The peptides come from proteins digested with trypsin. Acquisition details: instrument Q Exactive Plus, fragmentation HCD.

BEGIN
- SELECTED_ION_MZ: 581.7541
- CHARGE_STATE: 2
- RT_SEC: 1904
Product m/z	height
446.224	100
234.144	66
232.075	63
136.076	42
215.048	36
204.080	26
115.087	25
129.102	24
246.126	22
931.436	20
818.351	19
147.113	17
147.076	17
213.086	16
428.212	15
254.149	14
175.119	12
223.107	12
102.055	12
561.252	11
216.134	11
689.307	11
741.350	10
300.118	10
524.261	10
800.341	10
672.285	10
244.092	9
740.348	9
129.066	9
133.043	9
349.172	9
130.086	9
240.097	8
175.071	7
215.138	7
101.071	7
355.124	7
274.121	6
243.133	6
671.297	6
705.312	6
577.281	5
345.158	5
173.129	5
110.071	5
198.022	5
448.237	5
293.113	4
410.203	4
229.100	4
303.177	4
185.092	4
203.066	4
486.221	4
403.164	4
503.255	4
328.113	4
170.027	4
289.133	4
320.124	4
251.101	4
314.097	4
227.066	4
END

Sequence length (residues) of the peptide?
10 residues long.

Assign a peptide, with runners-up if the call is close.
AC(+57.02)LEQDPDSK
Confidence: 99%
Runners-up: none

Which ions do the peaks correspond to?
446.224 y4, 234.144 y2, 232.075 b2, 204.080 a2, 129.102 y1-H2O, 246.126 internal C(+57.02)L-CO, 931.436 y8, 818.351 y7, 147.113 y1, 213.086 internal DP, 428.212 y4-H2O, 102.055 imm. E, 561.252 y5, 216.134 y2-H2O, 689.307 y6, 300.118 internal PDS, 800.341 y7-H2O, 672.285 y6-NH3, 244.092 internal QD, 133.043 imm. C(cam), 349.172 y3, 130.086 y1-NH3, 175.071 internal DS-CO, 215.138 internal LE-CO, 101.071 imm. Q, 274.121 internal C(+57.02)L, 243.133 internal LE, 671.297 y6-H2O, 345.158 b3, 185.092 internal DP-CO, 203.066 internal DS, 486.221 internal LEQD, 403.164 internal C(+57.02)LE, 328.113 internal DPD

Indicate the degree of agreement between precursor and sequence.
Theory gives m/z 581.7559; the error is then -3.1 ppm.

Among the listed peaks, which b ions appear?
b2 and b3.